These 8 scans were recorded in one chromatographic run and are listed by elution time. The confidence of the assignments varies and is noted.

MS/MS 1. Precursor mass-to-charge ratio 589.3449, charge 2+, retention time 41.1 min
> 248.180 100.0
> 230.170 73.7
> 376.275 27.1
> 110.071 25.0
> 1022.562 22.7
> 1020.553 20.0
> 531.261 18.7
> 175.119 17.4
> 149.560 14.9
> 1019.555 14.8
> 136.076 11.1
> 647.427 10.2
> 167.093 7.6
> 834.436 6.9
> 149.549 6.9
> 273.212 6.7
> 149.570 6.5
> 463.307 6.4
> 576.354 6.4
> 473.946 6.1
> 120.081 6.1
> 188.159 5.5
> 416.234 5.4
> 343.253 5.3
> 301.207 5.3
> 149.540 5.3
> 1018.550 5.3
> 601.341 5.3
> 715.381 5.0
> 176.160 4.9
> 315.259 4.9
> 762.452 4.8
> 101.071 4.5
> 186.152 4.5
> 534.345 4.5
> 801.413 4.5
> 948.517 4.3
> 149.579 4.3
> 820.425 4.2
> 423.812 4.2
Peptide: [+229.1629]-ADDLASK[+229.1629] (99%)
Share of listed intensity explained: 33%
Bonds covered: 6 of 6
Neutral mass: 1176.675 Da
Ion assignments:
> 248.180 100.0 = unknown
> 230.170 73.7 = whole tag
> 376.275 27.1 = y1
> 110.071 25.0 = unknown
> 1022.562 22.7 = unknown
> 1020.553 20.0 = unknown
> 531.261 18.7 = b3
> 175.119 17.4 = unknown
> 149.560 14.9 = unknown
> 1019.555 14.8 = unknown
> 136.076 11.1 = unknown
> 647.427 10.2 = y4
> 167.093 7.6 = unknown
> 834.436 6.9 = unknown
> 149.549 6.9 = unknown
> 273.212 6.7 = a1
> 149.570 6.5 = unknown
> 463.307 6.4 = y2
> 576.354 6.4 = unknown
> 473.946 6.1 = unknown
> 120.081 6.1 = unknown
> 188.159 5.5 = unknown
> 416.234 5.4 = b2
> 343.253 5.3 = unknown
> 301.207 5.3 = b1
> 149.540 5.3 = unknown
> 1018.550 5.3 = unknown
> 601.341 5.3 = unknown
> 715.381 5.0 = b5
> 176.160 4.9 = unknown
> 315.259 4.9 = unknown
> 762.452 4.8 = y5
> 101.071 4.5 = unknown
> 186.152 4.5 = unknown
> 534.345 4.5 = y3
> 801.413 4.5 = unknown
> 948.517 4.3 = unknown
> 149.579 4.3 = unknown
> 820.425 4.2 = unknown
> 423.812 4.2 = unknown

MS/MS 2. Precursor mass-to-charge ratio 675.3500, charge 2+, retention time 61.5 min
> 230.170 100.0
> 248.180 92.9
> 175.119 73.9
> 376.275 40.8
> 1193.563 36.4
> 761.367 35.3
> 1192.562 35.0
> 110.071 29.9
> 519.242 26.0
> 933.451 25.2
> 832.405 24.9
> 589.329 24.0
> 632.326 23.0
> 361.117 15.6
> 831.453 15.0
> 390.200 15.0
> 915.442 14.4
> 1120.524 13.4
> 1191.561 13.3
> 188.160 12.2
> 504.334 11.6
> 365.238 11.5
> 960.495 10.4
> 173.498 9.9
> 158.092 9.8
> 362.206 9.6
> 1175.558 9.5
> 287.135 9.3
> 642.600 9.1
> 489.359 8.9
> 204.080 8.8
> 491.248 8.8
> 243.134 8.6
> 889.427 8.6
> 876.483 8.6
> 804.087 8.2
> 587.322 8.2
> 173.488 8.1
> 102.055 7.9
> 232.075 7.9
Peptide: [+229.1629]-C[+57.0215]EIEATLER (99%)
Share of listed intensity explained: 51%
Bonds covered: 7 of 8
Neutral mass: 1348.685 Da
Ion assignments:
> 230.170 100.0 = whole tag
> 248.180 92.9 = unknown
> 175.119 73.9 = y1
> 376.275 40.8 = unknown
> 1193.563 36.4 = unknown
> 761.367 35.3 = b4
> 1192.562 35.0 = unknown
> 110.071 29.9 = unknown
> 519.242 26.0 = b2
> 933.451 25.2 = b6
> 832.405 24.9 = b5
> 589.329 24.0 = y5
> 632.326 23.0 = b3
> 361.117 15.6 = unknown
> 831.453 15.0 = y7
> 390.200 15.0 = b1
> 915.442 14.4 = b6-H2O
> 1120.524 13.4 = unknown
> 1191.561 13.3 = unknown
> 188.160 12.2 = unknown
> 504.334 11.6 = unknown
> 365.238 11.5 = unknown
> 960.495 10.4 = y8
> 173.498 9.9 = unknown
> 158.092 9.8 = y1-NH3
> 362.206 9.6 = a1
> 1175.558 9.5 = unknown
> 287.135 9.3 = y2-NH3
> 642.600 9.1 = unknown
> 489.359 8.9 = unknown
> 204.080 8.8 = unknown
> 491.248 8.8 = a2
> 243.134 8.6 = unknown
> 889.427 8.6 = unknown
> 876.483 8.6 = unknown
> 804.087 8.2 = unknown
> 587.322 8.2 = unknown
> 173.488 8.1 = unknown
> 102.055 7.9 = imm E
> 232.075 7.9 = unknown

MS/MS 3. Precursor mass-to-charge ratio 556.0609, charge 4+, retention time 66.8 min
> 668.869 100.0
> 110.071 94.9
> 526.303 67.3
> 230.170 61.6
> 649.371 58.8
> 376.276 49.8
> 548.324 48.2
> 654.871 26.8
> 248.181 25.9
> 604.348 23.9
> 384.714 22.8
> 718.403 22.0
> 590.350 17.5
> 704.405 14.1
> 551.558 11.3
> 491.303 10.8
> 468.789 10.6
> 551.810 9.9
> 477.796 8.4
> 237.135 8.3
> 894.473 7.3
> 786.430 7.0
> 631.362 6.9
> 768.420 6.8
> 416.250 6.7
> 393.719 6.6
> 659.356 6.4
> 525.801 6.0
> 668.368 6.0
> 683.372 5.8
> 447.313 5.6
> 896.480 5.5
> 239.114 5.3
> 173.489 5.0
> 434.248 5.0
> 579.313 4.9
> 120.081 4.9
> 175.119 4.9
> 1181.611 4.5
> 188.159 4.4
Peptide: [+229.1629]-WYK[+229.1629]DGVEVHTGDK[+229.1629] (99%)
Share of listed intensity explained: 80%
Bonds covered: 11 of 12
Neutral mass: 2220.214 Da
Ion assignments:
> 668.869 100.0 = b7²⁺
> 110.071 94.9 = imm H
> 526.303 67.3 = b4²⁺
> 230.170 61.6 = whole tag
> 649.371 58.8 = y4
> 376.276 49.8 = y1
> 548.324 48.2 = y3
> 654.871 26.8 = unknown
> 248.181 25.9 = unknown
> 604.348 23.9 = b6²⁺
> 384.714 22.8 = y5-H2O²⁺
> 718.403 22.0 = b8²⁺
> 590.350 17.5 = unknown
> 704.405 14.1 = unknown
> 551.558 11.3 = prec-H2O⁴⁺
> 491.303 10.8 = y2
> 468.789 10.6 = b3²⁺
> 551.810 9.9 = prec-NH3⁴⁺
> 477.796 8.4 = unknown
> 237.135 8.3 = int(VH)
> 894.473 7.3 = unknown
> 786.430 7.0 = y5
> 631.362 6.9 = y4-H2O
> 768.420 6.8 = y5-H2O
> 416.250 6.7 = b1
> 393.719 6.6 = y5²⁺
> 659.356 6.4 = unknown
> 525.801 6.0 = unknown
> 668.368 6.0 = unknown
> 683.372 5.8 = unknown
> 447.313 5.6 = unknown
> 896.480 5.5 = unknown
> 239.114 5.3 = int(HT)
> 173.489 5.0 = unknown
> 434.248 5.0 = y6-H2O²⁺
> 579.313 4.9 = b2
> 120.081 4.9 = unknown
> 175.119 4.9 = unknown
> 1181.611 4.5 = unknown
> 188.159 4.4 = unknown

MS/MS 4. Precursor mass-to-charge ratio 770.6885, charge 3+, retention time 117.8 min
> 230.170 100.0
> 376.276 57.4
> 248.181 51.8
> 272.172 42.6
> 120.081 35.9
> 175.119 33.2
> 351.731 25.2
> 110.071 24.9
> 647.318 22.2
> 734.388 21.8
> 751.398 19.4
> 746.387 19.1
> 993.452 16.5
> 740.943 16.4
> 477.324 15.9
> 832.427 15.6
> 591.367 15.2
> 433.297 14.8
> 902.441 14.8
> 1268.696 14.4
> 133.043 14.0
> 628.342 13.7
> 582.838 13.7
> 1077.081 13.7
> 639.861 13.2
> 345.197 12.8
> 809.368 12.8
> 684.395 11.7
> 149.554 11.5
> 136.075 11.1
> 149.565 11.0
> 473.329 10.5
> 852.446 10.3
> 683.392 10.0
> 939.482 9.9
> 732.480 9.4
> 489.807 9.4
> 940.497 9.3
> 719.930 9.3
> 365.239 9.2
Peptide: [+229.1629]-AWC[+57.0215]VSC[+57.0215]FAC[+57.0215]STC[+57.0215]NTK[+229.1629] (99%)
Share of listed intensity explained: 42%
Bonds covered: 9 of 14
Protein match: LIM and senescent cell antigen-like-containing domain protein 1 (LIMS1, A0A8D1ETT4)
Location: 374-388
Species: Sus scrofa
Neutral mass: 2309.044 Da
Ion assignments:
> 230.170 100.0 = whole tag
> 376.276 57.4 = y1
> 248.181 51.8 = unknown
> 272.172 42.6 = unknown
> 120.081 35.9 = imm F
> 175.119 33.2 = unknown
> 351.731 25.2 = unknown
> 110.071 24.9 = unknown
> 647.318 22.2 = b3
> 734.388 21.8 = unknown
> 751.398 19.4 = y4
> 746.387 19.1 = b4
> 993.452 16.5 = b6
> 740.943 16.4 = unknown
> 477.324 15.9 = y2
> 832.427 15.6 = unknown
> 591.367 15.2 = y3
> 433.297 14.8 = unknown
> 902.441 14.8 = unknown
> 1268.696 14.4 = unknown
> 133.043 14.0 = imm C(cam)
> 628.342 13.7 = unknown
> 582.838 13.7 = unknown
> 1077.081 13.7 = unknown
> 639.861 13.2 = unknown
> 345.197 12.8 = unknown
> 809.368 12.8 = unknown
> 684.395 11.7 = unknown
> 149.554 11.5 = unknown
> 136.075 11.1 = unknown
> 149.565 11.0 = unknown
> 473.329 10.5 = unknown
> 852.446 10.3 = y5
> 683.392 10.0 = unknown
> 939.482 9.9 = y6
> 732.480 9.4 = unknown
> 489.807 9.4 = unknown
> 940.497 9.3 = unknown
> 719.930 9.3 = unknown
> 365.239 9.2 = unknown

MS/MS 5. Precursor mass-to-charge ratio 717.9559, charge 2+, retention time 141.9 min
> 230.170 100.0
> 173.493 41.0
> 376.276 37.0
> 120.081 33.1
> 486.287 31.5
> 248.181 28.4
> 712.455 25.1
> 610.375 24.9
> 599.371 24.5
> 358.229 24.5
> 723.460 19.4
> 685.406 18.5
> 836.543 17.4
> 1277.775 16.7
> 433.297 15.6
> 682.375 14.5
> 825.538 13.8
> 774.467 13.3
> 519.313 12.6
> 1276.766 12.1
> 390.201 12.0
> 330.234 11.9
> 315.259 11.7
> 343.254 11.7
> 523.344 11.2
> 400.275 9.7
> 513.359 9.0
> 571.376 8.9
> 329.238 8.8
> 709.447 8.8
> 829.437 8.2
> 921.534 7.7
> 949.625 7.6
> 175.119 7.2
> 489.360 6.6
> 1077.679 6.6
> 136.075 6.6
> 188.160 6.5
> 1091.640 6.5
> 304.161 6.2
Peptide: [+229.1629]-QQILLSFK[+229.1629] (99%)
Share of listed intensity explained: 58%
Bonds covered: 7 of 7
Neutral mass: 1433.897 Da
Ion assignments:
> 230.170 100.0 = whole tag
> 173.493 41.0 = unknown
> 376.276 37.0 = y1
> 120.081 33.1 = imm F
> 486.287 31.5 = b2
> 248.181 28.4 = unknown
> 712.455 25.1 = b4
> 610.375 24.9 = y3
> 599.371 24.5 = b3
> 358.229 24.5 = b1
> 723.460 19.4 = y4
> 685.406 18.5 = unknown
> 836.543 17.4 = y5
> 1277.775 16.7 = unknown
> 433.297 15.6 = unknown
> 682.375 14.5 = unknown
> 825.538 13.8 = b5
> 774.467 13.3 = unknown
> 519.313 12.6 = unknown
> 1276.766 12.1 = unknown
> 390.201 12.0 = unknown
> 330.234 11.9 = a1
> 315.259 11.7 = unknown
> 343.254 11.7 = unknown
> 523.344 11.2 = y2
> 400.275 9.7 = unknown
> 513.359 9.0 = unknown
> 571.376 8.9 = a3
> 329.238 8.8 = unknown
> 709.447 8.8 = prec-NH3²⁺
> 829.437 8.2 = unknown
> 921.534 7.7 = unknown
> 949.625 7.6 = y6
> 175.119 7.2 = unknown
> 489.360 6.6 = unknown
> 1077.679 6.6 = y7
> 136.075 6.6 = unknown
> 188.160 6.5 = unknown
> 1091.640 6.5 = unknown
> 304.161 6.2 = unknown

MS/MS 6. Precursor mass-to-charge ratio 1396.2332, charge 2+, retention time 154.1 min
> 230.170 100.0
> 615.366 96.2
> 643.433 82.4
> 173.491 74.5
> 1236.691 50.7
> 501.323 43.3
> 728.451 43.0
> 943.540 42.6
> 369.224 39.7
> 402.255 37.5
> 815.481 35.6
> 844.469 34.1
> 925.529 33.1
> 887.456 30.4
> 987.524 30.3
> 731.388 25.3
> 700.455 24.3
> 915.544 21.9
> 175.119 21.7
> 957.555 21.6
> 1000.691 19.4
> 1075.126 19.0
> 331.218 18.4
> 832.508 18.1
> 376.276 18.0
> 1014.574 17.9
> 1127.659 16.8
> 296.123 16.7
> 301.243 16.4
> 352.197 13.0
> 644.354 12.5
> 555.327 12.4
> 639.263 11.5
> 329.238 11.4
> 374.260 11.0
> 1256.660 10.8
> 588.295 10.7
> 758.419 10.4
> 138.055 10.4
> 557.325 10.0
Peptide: [+229.1629]-TAVNISQPSEPSDPVTIAAESVPPR (99%)
Share of listed intensity explained: 56%
Bonds covered: 12 of 24
Neutral mass: 2790.452 Da
Ion assignments:
> 230.170 100.0 = whole tag
> 615.366 96.2 = b4
> 643.433 82.4 = unknown
> 173.491 74.5 = unknown
> 1236.691 50.7 = y12
> 501.323 43.3 = b3
> 728.451 43.0 = b5
> 943.540 42.6 = b7
> 369.224 39.7 = y3
> 402.255 37.5 = b2
> 815.481 35.6 = b6
> 844.469 34.1 = unknown
> 925.529 33.1 = b7-H2O
> 887.456 30.4 = unknown
> 987.524 30.3 = unknown
> 731.388 25.3 = unknown
> 700.455 24.3 = a5
> 915.544 21.9 = a7
> 175.119 21.7 = y1
> 957.555 21.6 = unknown
> 1000.691 19.4 = unknown
> 1075.126 19.0 = unknown
> 331.218 18.4 = b1
> 832.508 18.1 = unknown
> 376.276 18.0 = unknown
> 1014.574 17.9 = unknown
> 1127.659 16.8 = unknown
> 296.123 16.7 = unknown
> 301.243 16.4 = unknown
> 352.197 13.0 = y3-NH3
> 644.354 12.5 = unknown
> 555.327 12.4 = y5
> 639.263 11.5 = unknown
> 329.238 11.4 = unknown
> 374.260 11.0 = a2
> 1256.660 10.8 = b10
> 588.295 10.7 = unknown
> 758.419 10.4 = unknown
> 138.055 10.4 = unknown
> 557.325 10.0 = unknown

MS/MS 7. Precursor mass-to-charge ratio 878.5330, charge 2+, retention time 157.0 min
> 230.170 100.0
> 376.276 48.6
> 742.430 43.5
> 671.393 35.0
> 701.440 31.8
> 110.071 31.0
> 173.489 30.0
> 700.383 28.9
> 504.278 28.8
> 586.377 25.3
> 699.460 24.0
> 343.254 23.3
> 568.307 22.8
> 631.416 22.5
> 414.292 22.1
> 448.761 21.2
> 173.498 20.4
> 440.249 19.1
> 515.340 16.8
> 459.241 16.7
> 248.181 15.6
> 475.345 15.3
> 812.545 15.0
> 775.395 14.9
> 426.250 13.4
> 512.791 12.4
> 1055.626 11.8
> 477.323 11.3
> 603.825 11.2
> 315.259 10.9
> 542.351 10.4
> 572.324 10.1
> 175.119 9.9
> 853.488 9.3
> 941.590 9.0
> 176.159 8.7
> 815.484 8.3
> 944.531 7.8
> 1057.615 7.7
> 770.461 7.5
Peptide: [+229.1629]-LATALLENPEVK[+229.1629] (99%)
Share of listed intensity explained: 45%
Bonds covered: 10 of 11
Neutral mass: 1755.051 Da
Ion assignments:
> 230.170 100.0 = whole tag
> 376.276 48.6 = y1
> 742.430 43.5 = unknown
> 671.393 35.0 = unknown
> 701.440 31.8 = y4
> 110.071 31.0 = unknown
> 173.489 30.0 = unknown
> 700.383 28.9 = unknown
> 504.278 28.8 = unknown
> 586.377 25.3 = b4
> 699.460 24.0 = b5
> 343.254 23.3 = b1
> 568.307 22.8 = unknown
> 631.416 22.5 = unknown
> 414.292 22.1 = b2
> 448.761 21.2 = unknown
> 173.498 20.4 = unknown
> 440.249 19.1 = unknown
> 515.340 16.8 = b3
> 459.241 16.7 = unknown
> 248.181 15.6 = unknown
> 475.345 15.3 = y2
> 812.545 15.0 = b6
> 775.395 14.9 = unknown
> 426.250 13.4 = unknown
> 512.791 12.4 = unknown
> 1055.626 11.8 = b8
> 477.323 11.3 = unknown
> 603.825 11.2 = unknown
> 315.259 10.9 = a1
> 542.351 10.4 = unknown
> 572.324 10.1 = unknown
> 175.119 9.9 = unknown
> 853.488 9.3 = unknown
> 941.590 9.0 = b7
> 176.159 8.7 = unknown
> 815.484 8.3 = y5
> 944.531 7.8 = y6
> 1057.615 7.7 = y7
> 770.461 7.5 = unknown

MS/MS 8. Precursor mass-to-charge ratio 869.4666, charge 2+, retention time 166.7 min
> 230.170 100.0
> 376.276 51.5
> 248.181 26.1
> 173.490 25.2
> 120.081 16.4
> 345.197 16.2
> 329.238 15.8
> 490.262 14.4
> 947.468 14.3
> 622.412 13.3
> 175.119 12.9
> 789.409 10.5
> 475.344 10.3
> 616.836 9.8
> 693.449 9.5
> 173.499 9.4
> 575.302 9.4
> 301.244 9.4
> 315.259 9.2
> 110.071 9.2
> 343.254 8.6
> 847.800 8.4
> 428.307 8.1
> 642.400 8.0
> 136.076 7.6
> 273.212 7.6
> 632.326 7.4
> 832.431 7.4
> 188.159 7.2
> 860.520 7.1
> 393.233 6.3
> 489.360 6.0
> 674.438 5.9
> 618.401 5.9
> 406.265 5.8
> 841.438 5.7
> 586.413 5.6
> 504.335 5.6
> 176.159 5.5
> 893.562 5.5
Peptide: no confident match
Neutral mass: 1736.919 Da

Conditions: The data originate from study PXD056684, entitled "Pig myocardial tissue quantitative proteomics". Organism(s): Sus scrofa domesticus. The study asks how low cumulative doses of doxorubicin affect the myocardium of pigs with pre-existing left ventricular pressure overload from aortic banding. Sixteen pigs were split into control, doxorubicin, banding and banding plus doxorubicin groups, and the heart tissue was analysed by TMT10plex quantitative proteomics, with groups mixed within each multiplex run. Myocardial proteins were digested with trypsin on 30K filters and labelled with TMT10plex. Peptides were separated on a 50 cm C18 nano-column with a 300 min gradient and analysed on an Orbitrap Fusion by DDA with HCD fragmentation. Experimental condition: strain: Large White; material: myocardial tissue. The proteins underwent trypsin digestion. Instrument: Orbitrap Fusion; fragmentation: HCD.